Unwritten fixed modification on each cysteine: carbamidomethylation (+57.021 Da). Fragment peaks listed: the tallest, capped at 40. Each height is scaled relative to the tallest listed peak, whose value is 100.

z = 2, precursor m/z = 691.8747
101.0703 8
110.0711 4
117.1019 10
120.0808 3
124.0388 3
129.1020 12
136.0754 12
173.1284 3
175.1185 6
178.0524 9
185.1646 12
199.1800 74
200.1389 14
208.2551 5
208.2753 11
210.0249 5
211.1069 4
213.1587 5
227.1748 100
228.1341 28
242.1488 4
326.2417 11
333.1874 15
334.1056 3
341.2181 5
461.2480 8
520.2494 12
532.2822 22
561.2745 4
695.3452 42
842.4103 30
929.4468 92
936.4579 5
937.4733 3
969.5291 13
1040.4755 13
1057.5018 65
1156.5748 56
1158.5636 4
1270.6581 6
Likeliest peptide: ILVQSFYAQGTR [very high]
Monoisotopic mass: 1381.7354 Da
Share of listed intensity explained: 86%
Bond coverage: 9 of 11
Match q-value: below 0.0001
From protein: LVIVD repeat-containing protein (RAM_35540, A0A9R0UC67)
Position in protein: 384-395
Interpreted peaks: y1 at 175.1185; y3 at 333.1874; y4 at 461.2480; y5 at 532.2822; y6 at 695.3452; y7 at 842.4103; y8 at 929.4468; y9 at 1057.5018; y10 at 1156.5748; b2 at 227.1748; b3 at 326.2417; y9-NH3 at 1040.4755; y9-H2O++ at 520.2494; a2 at 199.1800; internal LV-CO at 185.1646; internal VQ-CO at 200.1389; internal LV at 213.1587; internal VQ at 228.1341; internal LVQ at 341.2181; imm Q at 101.0703; imm F at 120.0808; imm Y at 136.0754

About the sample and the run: The material is from Amycolatopsis mediterranei S699. Proteins were digested with trypsin. Mass spectrometer: Q Exactive.